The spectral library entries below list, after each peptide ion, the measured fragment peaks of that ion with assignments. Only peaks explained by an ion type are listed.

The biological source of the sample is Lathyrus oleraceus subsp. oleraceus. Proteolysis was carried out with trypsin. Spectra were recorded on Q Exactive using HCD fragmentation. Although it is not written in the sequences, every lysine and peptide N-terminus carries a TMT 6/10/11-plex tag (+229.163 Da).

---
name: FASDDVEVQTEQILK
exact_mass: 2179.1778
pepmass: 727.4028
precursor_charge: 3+
peakList:
- [120.081, 11, "immonium F"]
- [201.124, 5, "internal VE-CO"]
- [203.103, 6, "internal TE-CO"]
- [211.107, 4, "internal VE-H2O"]
- [212.103, 12, "internal QT-H2O"]
- [213.087, 9, "internal TE-H2O"]
- [214.155, 4, "internal QI-CO"]
- [228.134, 6, "internal VQ"]
- [229.118, 3, "internal VE"]
- [230.113, 5, "internal QT"]
- [230.170, 38, "intact tag"]
- [231.097, 8, "internal TE"]
- [240.098, 9, "internal EQ-H2O"]
- [242.149, 3, "internal QI"]
- [258.108, 4, "internal EQ"]
- [341.145, 4, "internal QTE-H2O"]
- [349.243, 4, "a1"]
- [359.156, 7, "internal QTE"]
- [376.275, 61, "y1"]
- [377.239, 14, "b1"]
- [420.280, 3, "a2"]
- [448.275, 11, "b2"]
- [489.360, 66, "y2"]
- [535.308, 6, "b3"]
- [602.443, 19, "y3"]
- [650.334, 16, "b4"]
- [712.490, 2, "y4-H2O"]
- [713.477, 7, "y4-NH3"]
- [730.502, 11, "y4"]
- [765.361, 100, "b5"]
- [836.435, 3, "a6"]
- [859.543, 6, "y5"]
- [864.429, 29, "b6"]
- [960.593, 6, "y6"]
- [965.477, 8, "a7"]
- [993.472, 51, "b7"]
- [1092.540, 11, "b8"]
- [1220.604, 2, "b9"]
Estimated confidence: secure, 99%